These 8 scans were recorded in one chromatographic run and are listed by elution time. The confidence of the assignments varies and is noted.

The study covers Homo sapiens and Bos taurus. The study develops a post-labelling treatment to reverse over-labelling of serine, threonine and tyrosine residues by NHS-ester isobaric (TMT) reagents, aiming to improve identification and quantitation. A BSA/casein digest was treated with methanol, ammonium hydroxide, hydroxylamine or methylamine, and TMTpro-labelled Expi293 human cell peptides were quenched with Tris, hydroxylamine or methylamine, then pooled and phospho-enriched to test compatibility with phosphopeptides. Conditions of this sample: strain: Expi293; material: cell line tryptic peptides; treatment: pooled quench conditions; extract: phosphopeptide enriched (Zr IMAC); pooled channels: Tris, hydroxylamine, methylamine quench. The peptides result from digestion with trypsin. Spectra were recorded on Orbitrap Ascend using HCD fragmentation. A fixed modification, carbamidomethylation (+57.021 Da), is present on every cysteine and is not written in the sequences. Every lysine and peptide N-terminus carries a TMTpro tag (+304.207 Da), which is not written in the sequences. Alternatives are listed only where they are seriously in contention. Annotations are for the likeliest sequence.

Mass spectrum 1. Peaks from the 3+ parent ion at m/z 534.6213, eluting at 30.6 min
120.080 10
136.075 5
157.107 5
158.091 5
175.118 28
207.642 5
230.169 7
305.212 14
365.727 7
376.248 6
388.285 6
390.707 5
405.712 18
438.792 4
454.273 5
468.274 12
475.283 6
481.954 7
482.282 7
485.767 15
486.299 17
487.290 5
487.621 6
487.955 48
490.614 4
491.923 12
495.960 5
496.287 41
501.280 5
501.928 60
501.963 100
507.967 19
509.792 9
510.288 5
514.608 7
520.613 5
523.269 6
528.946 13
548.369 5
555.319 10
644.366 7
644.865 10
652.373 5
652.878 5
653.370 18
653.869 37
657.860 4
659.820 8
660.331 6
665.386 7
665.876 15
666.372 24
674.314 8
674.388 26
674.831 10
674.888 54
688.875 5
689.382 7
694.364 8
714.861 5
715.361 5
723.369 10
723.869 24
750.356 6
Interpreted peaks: immonium F 120.080, y1-H2O 157.107, y1-NH3 158.091, y1 175.118, whole tag 305.212, b1 376.248, b5(2+) 475.283, y4 486.299, prec-H3PO4(3+) 501.963, b6-H3PO4(2+) 509.792, prec-NH3(3+) 528.946, y5-H3PO4 555.319, b9-H3PO4(2+) 665.386
Potential peptides:
  AFNRRS(ph)PLTR - very likely

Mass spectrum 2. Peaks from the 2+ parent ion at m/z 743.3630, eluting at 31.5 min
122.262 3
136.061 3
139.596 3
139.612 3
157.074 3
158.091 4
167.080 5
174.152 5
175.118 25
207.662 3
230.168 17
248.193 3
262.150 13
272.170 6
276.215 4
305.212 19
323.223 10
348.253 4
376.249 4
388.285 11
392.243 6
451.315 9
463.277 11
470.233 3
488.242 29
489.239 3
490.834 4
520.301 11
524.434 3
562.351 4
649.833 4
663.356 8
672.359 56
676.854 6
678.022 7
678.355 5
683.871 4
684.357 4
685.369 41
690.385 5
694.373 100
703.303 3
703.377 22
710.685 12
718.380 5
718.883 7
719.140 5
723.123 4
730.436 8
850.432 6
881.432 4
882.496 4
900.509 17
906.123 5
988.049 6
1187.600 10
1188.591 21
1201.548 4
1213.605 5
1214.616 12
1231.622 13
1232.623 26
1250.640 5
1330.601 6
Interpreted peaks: y1-NH3 158.091, y1 175.118, y2 262.150, whole tag 305.212, b1 392.243, y4-H2O 470.233, y4 488.242, b2 520.301, prec-H3PO4(2+) 694.373, b4 730.436, b6-H3PO4 900.509
Potential peptides:
  SQPLTS(ph)PESR - very likely

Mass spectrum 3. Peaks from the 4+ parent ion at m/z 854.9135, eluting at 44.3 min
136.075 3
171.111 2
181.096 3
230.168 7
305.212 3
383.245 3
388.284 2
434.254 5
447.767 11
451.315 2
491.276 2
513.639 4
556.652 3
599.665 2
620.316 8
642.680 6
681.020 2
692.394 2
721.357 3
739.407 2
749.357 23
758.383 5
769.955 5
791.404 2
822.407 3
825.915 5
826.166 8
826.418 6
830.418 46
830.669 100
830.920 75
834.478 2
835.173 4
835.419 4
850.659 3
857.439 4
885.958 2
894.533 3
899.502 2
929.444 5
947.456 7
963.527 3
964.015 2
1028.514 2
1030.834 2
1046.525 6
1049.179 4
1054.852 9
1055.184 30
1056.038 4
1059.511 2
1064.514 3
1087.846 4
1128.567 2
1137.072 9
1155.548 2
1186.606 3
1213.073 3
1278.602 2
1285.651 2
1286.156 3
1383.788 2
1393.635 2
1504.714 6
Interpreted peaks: immonium Y 136.075, whole tag 305.212, y4(2+) 383.245, b1 434.254, y5(2+) 447.767, y1 451.315, b2 491.276, y8(3+) 513.639, y9(3+) 556.652, y10(3+) 599.665, b3 620.316, y11(3+) 642.680, y12(3+) 681.020, b4 749.357, y8(2+) 769.955, prec-H3PO4(4+) 830.418, prec-H3PO4(4+) 13C 830.669, prec-H3PO4(4+) 13C2 830.920, y9(2+) 834.478, prec-NH3(4+) 850.659, y5 894.533, b6-H2O 929.444, b6 947.456, b7-H2O 1028.514, b7 1046.525, y14-H3PO4(2+) 1137.072, b15-H3PO4(2+) 1155.548, y15-H3PO4(2+) 1186.606, b16-H3PO4(2+) 1213.073, b9-H3PO4 1278.602, y17-H3PO4(2+) 1285.651, y17-H3PO4(2+) 13C 1286.156, b10-H3PO4 1393.635
Potential peptides:
  EGEEPTVYS(ph)DEEEPKDESARK - near certain

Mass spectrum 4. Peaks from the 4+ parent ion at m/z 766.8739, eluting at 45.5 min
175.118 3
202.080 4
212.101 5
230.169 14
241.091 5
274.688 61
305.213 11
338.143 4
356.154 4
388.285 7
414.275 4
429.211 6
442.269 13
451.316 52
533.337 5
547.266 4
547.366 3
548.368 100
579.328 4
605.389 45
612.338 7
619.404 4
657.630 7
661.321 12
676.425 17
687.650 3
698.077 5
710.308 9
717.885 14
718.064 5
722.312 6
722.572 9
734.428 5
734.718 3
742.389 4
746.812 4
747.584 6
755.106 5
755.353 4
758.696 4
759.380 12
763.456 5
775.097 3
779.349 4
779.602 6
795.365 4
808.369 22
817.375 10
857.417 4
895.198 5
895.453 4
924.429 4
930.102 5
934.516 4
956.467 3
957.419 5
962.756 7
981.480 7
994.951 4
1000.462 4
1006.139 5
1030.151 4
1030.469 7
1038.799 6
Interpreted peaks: NS internal 202.080, PN internal 212.101, y2(2+) 274.688, whole tag 305.213, PNSG internal 356.154, y1 451.316, b8-H3PO4(2+) 547.266, y2 548.368, y3 605.389, b3-H2O 612.338, b10-H3PO4(2+) 661.321, y4 676.425, b10(2+) 710.308, y5 763.456, b12-H2O(2+) 808.369, b12(2+) 817.375, y7 934.516, b7-H3PO4 956.467, b17-H3PO4(2+) 981.480, b16(2+) 994.951, b17(2+) 1030.469
Potential peptides:
  SHTS(ph)EGAHLDITPNSGAAGNSAGPK - toss-up
  S(ph)HTSEGAHLDITPNSGAAGNSAGPK - long shot
  SHT(ph)SEGAHLDITPNSGAAGNSAGPK - long shot
Localization is not certain.

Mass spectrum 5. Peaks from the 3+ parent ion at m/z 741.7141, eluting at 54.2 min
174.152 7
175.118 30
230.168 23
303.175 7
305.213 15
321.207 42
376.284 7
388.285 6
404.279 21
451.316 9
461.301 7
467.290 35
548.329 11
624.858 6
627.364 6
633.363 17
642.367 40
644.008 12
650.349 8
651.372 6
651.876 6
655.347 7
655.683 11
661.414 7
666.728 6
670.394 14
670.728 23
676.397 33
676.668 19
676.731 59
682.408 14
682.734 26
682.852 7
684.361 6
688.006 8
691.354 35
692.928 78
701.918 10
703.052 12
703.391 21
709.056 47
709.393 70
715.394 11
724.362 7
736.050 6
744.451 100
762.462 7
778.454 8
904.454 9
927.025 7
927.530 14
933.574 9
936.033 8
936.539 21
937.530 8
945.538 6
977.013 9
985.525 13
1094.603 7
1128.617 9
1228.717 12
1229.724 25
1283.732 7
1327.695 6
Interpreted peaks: y1 175.118, y2 303.175, whole tag 305.213, a1 376.284, b1 404.279, b2 461.301, y5(2+) 467.290, b3 548.329, y9-H3PO4(2+) 642.367, b4 661.414, y9(2+) 691.354, prec-H3PO4(3+) 709.056, prec-H3PO4(3+) 13C 709.393, b5-H3PO4 744.451, y5 933.574, y9-H3PO4 1283.732
Potential peptides:
  VGSLT(ph)PPSS(ph)PKTQR - very likely
  VGSLT(ph)PPS(ph)SPKTQR - long shot
Localization is not certain.

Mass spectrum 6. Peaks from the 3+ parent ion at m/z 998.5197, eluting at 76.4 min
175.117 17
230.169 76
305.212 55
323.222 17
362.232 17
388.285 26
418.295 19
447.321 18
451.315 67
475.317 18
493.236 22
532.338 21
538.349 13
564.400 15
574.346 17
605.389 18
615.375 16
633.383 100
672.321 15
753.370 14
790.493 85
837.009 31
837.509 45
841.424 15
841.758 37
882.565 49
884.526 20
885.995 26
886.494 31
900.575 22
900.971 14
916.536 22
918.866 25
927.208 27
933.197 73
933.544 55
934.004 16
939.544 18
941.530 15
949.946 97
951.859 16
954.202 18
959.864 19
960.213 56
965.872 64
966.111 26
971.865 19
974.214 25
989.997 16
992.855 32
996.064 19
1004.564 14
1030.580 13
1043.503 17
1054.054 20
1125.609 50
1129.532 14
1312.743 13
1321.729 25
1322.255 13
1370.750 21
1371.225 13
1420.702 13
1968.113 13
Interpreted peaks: whole tag 305.212, b1 362.232, a2 447.321, y1 451.315, b2 475.317, b3 532.338, y2 564.400, a4 605.389, b4-H2O 615.375, b4 633.383, y4 790.493, y10-H3PO4(2+) 837.009, y10-H3PO4(2+) 13C 837.509, b12-H3PO4(2+) 884.526, y10(2+) 885.995, y10(2+) 13C 886.494, y6-H3PO4 916.536, b7 941.530, prec-H3PO4(3+) 965.872, prec-NH3(3+) 992.855, y7-H3PO4 1030.580, b9-H3PO4 1125.609
Potential peptides:
  GIGTPPNTT(ph)PIKNGS(ph)PEIK - likely
  GIGTPPNT(ph)TPIKNGS(ph)PEIK - long shot
Localization is not certain.

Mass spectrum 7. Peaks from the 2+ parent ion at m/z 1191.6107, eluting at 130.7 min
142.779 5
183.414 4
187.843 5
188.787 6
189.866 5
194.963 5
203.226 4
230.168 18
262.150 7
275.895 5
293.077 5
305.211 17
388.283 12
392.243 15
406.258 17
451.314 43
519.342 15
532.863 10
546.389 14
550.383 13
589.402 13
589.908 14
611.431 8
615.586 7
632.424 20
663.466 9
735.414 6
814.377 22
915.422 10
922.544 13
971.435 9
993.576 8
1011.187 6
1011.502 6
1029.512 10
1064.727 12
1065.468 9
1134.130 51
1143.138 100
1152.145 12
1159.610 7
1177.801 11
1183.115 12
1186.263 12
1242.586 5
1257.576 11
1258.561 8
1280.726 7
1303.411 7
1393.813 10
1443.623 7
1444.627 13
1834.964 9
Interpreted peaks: whole tag 305.211, b1 392.243, y1 451.314, y2 550.383, y3 663.466, y6 922.544, b6-H2O 971.435, y7 993.576, prec-NH3(2+) 1183.115, y10 1280.726, y11 1393.813
Potential peptides:
  SSS(ph)ETILSSLAGSDIVK - toss-up
  SS(ph)SETILSSLAGSDIVK - long shot
  SSSET(ph)ILSSLAGSDIVK - long shot
Localization is not certain.

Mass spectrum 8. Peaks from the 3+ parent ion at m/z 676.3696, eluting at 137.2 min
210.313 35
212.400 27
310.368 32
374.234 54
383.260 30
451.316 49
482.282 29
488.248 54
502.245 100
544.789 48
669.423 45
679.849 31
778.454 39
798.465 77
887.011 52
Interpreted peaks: y1 451.316, b6(2+) 502.245, y3 669.423, b9(2+) 679.849, y11(2+) 778.454, y4 798.465
Potential peptides:
  S(ph)PPSLHLLEAFK - very likely